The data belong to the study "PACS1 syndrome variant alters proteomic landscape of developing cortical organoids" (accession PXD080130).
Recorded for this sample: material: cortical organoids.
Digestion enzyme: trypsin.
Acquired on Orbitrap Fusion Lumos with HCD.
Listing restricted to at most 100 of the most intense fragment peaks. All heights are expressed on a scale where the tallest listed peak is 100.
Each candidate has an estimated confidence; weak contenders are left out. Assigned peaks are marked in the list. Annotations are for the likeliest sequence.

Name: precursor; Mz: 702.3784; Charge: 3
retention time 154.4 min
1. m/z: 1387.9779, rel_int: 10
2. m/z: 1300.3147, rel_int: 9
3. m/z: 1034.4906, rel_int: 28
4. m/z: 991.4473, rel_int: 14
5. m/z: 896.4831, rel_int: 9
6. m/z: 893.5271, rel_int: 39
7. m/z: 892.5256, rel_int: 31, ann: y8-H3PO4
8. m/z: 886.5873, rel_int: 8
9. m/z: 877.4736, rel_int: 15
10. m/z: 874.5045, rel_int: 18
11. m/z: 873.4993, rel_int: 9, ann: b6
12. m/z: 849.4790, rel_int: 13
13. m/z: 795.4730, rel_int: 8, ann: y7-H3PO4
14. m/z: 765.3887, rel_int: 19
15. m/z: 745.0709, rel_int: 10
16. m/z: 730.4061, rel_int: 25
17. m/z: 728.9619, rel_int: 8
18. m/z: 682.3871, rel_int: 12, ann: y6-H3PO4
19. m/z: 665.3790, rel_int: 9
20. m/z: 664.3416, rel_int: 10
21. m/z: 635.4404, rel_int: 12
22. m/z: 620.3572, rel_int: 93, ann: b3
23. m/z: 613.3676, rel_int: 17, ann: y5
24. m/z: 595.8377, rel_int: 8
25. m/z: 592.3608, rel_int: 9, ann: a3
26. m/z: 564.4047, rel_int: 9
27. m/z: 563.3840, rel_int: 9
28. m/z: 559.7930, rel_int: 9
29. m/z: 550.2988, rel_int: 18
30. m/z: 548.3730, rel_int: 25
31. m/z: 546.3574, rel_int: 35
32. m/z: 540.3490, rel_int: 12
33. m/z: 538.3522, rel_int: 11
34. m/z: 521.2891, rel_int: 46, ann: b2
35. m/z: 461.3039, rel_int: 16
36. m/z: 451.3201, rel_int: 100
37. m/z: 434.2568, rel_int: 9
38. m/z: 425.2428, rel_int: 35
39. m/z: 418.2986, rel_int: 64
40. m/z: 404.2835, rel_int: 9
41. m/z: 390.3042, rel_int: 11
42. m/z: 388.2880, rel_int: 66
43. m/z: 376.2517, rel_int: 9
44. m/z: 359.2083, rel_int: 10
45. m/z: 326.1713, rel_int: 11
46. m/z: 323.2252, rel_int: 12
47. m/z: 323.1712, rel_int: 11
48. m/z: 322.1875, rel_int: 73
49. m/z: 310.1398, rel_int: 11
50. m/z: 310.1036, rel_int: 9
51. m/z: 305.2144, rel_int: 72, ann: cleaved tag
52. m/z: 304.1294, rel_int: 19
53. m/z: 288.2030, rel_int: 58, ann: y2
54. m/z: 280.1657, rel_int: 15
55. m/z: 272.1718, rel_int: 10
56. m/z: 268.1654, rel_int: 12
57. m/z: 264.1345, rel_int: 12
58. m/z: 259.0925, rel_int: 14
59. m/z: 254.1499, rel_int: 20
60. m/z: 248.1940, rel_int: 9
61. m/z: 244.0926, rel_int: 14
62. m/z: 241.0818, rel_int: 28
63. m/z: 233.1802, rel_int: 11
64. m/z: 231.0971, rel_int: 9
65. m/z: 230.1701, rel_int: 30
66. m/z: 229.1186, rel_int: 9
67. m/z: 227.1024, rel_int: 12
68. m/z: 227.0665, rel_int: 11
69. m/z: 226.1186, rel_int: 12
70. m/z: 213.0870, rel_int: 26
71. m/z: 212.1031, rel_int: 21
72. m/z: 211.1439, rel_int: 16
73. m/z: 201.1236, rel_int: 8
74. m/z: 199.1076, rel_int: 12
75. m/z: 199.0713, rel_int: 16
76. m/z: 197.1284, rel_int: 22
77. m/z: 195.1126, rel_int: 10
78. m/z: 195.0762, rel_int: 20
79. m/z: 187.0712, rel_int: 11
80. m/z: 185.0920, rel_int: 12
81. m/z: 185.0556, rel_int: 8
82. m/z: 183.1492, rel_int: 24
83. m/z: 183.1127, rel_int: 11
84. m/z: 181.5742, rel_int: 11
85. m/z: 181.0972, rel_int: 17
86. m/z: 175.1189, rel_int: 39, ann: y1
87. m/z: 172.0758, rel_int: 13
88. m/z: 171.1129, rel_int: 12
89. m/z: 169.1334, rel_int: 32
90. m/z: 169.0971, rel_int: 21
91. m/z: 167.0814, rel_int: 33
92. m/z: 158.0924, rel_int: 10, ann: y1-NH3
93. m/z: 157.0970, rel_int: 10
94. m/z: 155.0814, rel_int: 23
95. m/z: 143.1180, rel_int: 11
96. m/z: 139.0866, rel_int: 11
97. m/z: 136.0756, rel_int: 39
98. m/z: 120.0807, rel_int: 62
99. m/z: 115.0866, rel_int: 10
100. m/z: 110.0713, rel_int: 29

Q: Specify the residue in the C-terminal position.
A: Arginine, i.e. R.

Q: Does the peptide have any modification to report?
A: Yes, report a TMTpro tag on the N-terminus and phosphorylation on S11.

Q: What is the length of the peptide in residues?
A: 16 residues.

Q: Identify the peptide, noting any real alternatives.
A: {"[TMTpro]-SEVPVGLEPIS[Phospho]PLDLR": "high"}